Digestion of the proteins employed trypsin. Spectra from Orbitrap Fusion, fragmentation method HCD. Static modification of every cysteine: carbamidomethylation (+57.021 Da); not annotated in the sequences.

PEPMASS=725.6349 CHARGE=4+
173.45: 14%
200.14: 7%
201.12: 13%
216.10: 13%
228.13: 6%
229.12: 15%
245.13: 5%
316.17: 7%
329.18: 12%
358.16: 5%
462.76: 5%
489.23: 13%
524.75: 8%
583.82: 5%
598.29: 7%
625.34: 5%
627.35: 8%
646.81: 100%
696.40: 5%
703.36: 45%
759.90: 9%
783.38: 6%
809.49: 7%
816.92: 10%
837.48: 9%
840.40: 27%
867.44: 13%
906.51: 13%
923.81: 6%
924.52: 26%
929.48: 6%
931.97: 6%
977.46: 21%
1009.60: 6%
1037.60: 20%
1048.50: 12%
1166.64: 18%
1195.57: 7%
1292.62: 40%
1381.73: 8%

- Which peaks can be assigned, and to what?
  783.38 y6+, 840.40 y7+ +G, 977.46 y8+ +H, 489.23 y8++, 1048.50 y9+ +A, 524.75 y9++, 1195.57 y10+ +F, 598.29 y10++, 1292.62 y11+ +P, 646.81 y11++, 703.36 y12++ +L, 759.90 y13++ +I, 816.92 y14++ +N, 867.44 y15++ +T, 931.97 y16++ +E, 929.48 y24+++, 229.12 b2+ +LD, 358.16 b3+ +E, 627.35 b5+ +IR, 837.48 b7+ +PI, 924.52 b8+ +S, 462.76 b8++, 1037.60 b9+ +I, 1166.64 b10+ +E, 583.82 b10++, 1381.73 b12+ +TN, 906.51 b8-H2O+, 625.34 b11-H2O++, 201.12 a2+, 809.49 a7+, 1009.60 a9+, 200.14 internal NI-CO, 216.10 internal TN, 228.13 internal NI, 245.13 internal PF, 316.17 internal PFA, 329.18 internal TNI

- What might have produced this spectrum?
  LDEIRPISIETNILPFAHGSCLFTR
Match probability: 99%

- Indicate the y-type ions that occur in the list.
  y6, y7, y8, y9, y10, y11, y12, y13, y14, y15, y16 and y24.

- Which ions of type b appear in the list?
  b2, b3, b5, b7, b8, b9, b10 and b12.

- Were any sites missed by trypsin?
  Missed cleavages: none.